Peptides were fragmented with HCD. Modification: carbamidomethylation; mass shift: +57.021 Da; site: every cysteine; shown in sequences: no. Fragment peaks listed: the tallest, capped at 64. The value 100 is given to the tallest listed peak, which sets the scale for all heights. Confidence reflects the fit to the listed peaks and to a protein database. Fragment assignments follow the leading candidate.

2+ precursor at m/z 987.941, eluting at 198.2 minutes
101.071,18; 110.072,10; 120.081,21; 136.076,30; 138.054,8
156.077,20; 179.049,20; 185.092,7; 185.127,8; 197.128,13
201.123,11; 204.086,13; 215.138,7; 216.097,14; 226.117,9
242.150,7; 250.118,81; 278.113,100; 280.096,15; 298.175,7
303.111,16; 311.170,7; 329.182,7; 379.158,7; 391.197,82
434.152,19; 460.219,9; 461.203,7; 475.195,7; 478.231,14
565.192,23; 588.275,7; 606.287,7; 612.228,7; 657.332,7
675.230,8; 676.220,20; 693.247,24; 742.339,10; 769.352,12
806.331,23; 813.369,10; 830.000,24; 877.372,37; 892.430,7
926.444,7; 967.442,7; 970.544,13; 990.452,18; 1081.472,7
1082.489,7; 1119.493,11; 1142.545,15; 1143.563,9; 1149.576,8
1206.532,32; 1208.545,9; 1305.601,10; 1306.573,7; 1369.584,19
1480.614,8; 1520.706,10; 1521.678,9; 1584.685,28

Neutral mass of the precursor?
That works out to 1973.867 Da: (m/z − 1.00728) × 2.

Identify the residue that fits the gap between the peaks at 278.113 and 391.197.
Peak-to-peak difference 113.084; matches leucine or isoleucine (L/I), residue mass 113.084.

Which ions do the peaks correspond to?
- 156.077: y1+
- 303.111: y2+
- 434.152: y3+
- 565.192: y4+
- 693.247: y5+
- 806.331: y6+
- 877.372: y7+
- 990.452: y8+
- 1119.493: y9+
- 1206.532: y10+
- 1369.584: y11+
- 1584.685: y13+
- 278.113: b2+
- 391.197: b3+
- 478.231: b4+
- 606.287: b5+
- 769.352: b6+
- 676.220: y5-NH3+
- 742.339: y6-CH4SO+
- 813.369: y7-CH4SO+
- 1305.601: y11-CH4SO+
- 1480.614: y12-NH3+
- 460.219: b4-H2O+
- 461.203: b4-NH3+
- 588.275: b5-H2O+
- 1081.472: b9-NH3+
- 250.118: a2+
- 185.127: int(IA)
- 201.123: int(IS)
- 216.097: int(SQ)
- 242.150: int(IQ)
- 311.170: int(ISQ-H2O)
- 329.182: int(ISQ)
- 379.158: int(SQY)
- 101.071: immonium Q
- 110.072: immonium H
- 136.076: immonium Y

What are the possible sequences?
NYISQYSEIAIQMMM[Oxidation]H (good)

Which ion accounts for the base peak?
The peak at m/z 278.113 is b2+: the first 2 residues (NY), charge 1+.

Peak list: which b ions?
b2, b3, b4, b5 and b6.

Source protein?
Prosaposin (PSAP, P07602), residues 243 to 258.

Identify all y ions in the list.
y1, y2, y3, y4, y5, y6, y7, y8, y9, y10, y11 and y13.